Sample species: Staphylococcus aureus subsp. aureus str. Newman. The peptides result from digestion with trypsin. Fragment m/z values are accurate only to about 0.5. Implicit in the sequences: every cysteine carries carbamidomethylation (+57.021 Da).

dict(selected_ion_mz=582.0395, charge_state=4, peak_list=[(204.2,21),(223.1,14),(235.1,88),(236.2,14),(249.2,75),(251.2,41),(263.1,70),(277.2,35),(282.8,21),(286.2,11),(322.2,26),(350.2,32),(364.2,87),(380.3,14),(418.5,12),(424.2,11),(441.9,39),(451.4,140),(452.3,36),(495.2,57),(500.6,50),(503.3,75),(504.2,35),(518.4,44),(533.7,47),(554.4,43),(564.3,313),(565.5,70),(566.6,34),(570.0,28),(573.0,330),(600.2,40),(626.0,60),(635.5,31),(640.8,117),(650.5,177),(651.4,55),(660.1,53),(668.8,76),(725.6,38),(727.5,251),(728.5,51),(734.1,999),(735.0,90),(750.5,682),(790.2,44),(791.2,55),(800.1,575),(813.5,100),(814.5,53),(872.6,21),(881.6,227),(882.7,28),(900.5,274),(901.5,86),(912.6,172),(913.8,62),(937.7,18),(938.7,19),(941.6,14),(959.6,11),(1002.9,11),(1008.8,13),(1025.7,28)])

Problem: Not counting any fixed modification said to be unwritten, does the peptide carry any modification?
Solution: No, none.

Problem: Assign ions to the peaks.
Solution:
| m/z | ion |
|---|---|
| 322.2 | y2 +FR |
| 451.4 | y3 +E |
| 564.3 | y4 +L |
| 282.8 | y4++ |
| 727.5 | y5 +Y |
| 364.2 | y5++ |
| 813.5 | y14++ |
| 635.5 | b13++ |
| 750.5 | b15++ +DD |
| 800.1 | b16++ +V |
| 881.6 | b17++ or b9-H2O |
| 452.3 | y3 isotope |
| 565.5 | y4 isotope |
| 728.5 | y5 isotope |

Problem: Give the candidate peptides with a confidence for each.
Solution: GNKADVDKAVEAADDVYLEFR, probability 99%